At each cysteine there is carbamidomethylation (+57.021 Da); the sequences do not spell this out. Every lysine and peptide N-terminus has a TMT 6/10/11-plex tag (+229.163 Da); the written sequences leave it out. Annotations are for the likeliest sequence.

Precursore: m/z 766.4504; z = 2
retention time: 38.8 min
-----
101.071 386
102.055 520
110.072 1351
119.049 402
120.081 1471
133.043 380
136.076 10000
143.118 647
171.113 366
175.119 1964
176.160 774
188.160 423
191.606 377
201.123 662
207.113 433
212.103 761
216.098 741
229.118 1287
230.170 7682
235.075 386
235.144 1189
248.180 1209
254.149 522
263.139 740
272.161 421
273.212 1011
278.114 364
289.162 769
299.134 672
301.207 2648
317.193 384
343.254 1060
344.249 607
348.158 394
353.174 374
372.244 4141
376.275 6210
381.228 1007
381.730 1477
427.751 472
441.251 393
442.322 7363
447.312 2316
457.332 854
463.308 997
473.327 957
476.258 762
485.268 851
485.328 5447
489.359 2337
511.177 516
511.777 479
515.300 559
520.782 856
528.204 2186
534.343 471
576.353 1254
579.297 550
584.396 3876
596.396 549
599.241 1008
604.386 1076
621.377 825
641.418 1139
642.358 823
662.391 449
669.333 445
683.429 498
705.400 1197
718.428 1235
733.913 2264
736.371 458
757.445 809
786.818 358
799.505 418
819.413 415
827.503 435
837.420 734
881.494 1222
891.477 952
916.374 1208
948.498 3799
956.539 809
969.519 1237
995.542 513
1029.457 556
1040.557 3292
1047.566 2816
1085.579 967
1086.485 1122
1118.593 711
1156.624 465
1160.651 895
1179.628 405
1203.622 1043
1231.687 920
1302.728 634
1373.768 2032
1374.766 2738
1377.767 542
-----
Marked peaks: 230.170 is intact tag, 376.275 is y1, 485.328 is b3, 372.244 is b2, 584.396 is b4, 948.498 is y6, 1047.566 is y7, 301.207 is b1, 447.312 is y2, 576.353 is y3, 705.400 is y4, 641.418 is b5, 273.212 is a1, 1085.579 is b8, 891.477 is y5, 1231.687 is y9, 1160.651 is y8, 457.332 is a3, 956.539 is b7, 757.445 is prec-H2O^2+, 344.249 is a2, 102.055 is imm(E), 1156.624 is b9, 827.503 is b6, 799.505 is a6
Call: AAIVGWQ(deam)EAK, very high
Mods: deamidation on Q7; Chemical formula: C65[13C]8H116N14[15N]2O19; Monoisotopic mass: 1530.8812 Da; Error: +3.3 ppm; Share of listed intensity explained: 39%; Bonds covered: 9 of 9; From protein: Putative sulfate exporter family transporter (DQK91_12760, A0A6P1ZIS2); Protein's organism: Oceanidesulfovibrio marinus; Precursor neutral mass: 1530.886 Da

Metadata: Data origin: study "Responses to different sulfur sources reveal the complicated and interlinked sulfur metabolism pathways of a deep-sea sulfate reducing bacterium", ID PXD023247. The material is from Oceanidesulfovibrio marinus. Digestion was done with trypsin. Spectra from Q Exactive Plus, fragmentation method HCD.